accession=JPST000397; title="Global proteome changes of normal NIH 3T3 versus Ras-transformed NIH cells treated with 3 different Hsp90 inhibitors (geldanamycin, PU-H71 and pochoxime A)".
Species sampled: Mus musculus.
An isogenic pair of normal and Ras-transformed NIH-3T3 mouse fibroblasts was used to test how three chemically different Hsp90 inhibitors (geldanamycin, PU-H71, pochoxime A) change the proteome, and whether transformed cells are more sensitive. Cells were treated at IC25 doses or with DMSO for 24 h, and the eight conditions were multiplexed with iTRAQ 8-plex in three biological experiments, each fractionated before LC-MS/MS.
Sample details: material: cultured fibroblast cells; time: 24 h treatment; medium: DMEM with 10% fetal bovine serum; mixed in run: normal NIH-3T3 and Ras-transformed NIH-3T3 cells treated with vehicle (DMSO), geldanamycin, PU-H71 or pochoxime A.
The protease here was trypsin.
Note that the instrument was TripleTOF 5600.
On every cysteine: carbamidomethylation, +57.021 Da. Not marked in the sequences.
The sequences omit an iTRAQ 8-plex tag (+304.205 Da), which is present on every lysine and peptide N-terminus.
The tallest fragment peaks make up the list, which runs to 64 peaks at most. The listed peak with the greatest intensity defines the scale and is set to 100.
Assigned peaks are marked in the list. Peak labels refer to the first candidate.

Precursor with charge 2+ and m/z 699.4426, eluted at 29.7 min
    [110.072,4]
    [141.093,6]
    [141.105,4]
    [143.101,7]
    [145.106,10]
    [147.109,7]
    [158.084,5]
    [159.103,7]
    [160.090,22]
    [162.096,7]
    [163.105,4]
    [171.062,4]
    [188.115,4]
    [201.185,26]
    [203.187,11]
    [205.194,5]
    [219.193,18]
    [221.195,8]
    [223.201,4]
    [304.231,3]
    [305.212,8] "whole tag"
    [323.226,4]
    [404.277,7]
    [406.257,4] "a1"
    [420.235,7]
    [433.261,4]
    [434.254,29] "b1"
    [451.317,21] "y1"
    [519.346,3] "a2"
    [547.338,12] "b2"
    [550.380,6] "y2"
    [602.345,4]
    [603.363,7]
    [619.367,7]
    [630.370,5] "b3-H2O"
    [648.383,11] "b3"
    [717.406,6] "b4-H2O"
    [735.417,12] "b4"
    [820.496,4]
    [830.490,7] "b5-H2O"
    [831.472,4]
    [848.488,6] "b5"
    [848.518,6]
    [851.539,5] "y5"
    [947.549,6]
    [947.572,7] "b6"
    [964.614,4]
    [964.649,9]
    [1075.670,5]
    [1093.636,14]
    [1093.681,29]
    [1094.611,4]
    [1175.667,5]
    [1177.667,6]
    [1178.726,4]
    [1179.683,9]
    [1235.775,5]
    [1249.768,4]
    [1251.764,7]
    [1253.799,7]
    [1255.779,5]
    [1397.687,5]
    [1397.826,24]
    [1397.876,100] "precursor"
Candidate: ELTSLVK - confident, 99%
PTMs: only the fixed ones | Monoisotopic mass: 1396.8751 Da | Matched intensity: 40% | Precursor neutral mass: 1396.871 Da